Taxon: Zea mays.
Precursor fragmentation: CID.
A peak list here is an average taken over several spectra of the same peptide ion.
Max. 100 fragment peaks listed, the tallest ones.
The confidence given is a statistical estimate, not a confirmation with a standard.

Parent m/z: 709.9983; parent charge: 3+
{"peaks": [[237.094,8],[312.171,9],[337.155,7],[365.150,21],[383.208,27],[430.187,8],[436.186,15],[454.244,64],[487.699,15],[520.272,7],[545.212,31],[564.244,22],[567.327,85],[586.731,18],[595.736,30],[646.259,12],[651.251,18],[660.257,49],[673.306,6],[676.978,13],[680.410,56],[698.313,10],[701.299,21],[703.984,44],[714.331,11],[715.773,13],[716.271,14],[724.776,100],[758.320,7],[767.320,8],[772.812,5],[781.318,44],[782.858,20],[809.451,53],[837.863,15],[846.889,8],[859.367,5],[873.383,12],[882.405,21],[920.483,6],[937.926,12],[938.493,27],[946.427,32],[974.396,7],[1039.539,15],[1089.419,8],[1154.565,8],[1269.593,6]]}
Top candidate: [+42.0106]-GHQAQHGTDDTEELLAAHR (almost certain, 99%)
Modifications: acetylation on the N-terminus | Intensity explained: 97% | Cleavages seen: 17 of 18 | Protein match: TRIBOA-glucoside O-methyltransferase BX7 (BX7, B1P123) | Organism: Zea mays | Residues whose order the peaks leave open: H18-R19
Assigned peaks:
m/z 237.094: b2
m/z 312.171: y2
m/z 337.155: a3
m/z 365.150: b3
m/z 383.208: y3
m/z 430.187: b8(2+)
m/z 436.186: b4
m/z 454.244: y4
m/z 487.699: b9(2+)
m/z 520.272: y9(2+)
m/z 545.212: b10(2+)
m/z 564.244: b5
m/z 567.327: y5
m/z 586.731: b11-H2O(2+)
m/z 595.736: b11(2+)
m/z 651.251: b12-H2O(2+)
m/z 660.257: b12(2+)
m/z 673.306: a6
m/z 676.978: y18(3+)
m/z 680.410: y6
m/z 701.299: b6
m/z 703.984: prec-H2O(3+)
m/z 714.331: y13(2+)
m/z 715.773: b13-H2O(2+)
m/z 716.271: b13-H2O(2+) iso1
m/z 724.776: b13(2+)
m/z 758.320: b7
m/z 781.318: b14(2+)
m/z 782.858: y14(2+)
m/z 809.451: y7
m/z 837.863: b15(2+)
m/z 846.889: y15(2+)
m/z 859.367: b8
m/z 873.383: b16(2+)
m/z 882.405: y16(2+)
m/z 920.483: y8-H2O
m/z 937.926: y17-NH3(2+)
m/z 938.493: y8
m/z 946.427: y17(2+)
m/z 974.396: b9
m/z 1039.539: y9
m/z 1089.419: b10
m/z 1154.565: y10
m/z 1269.593: y11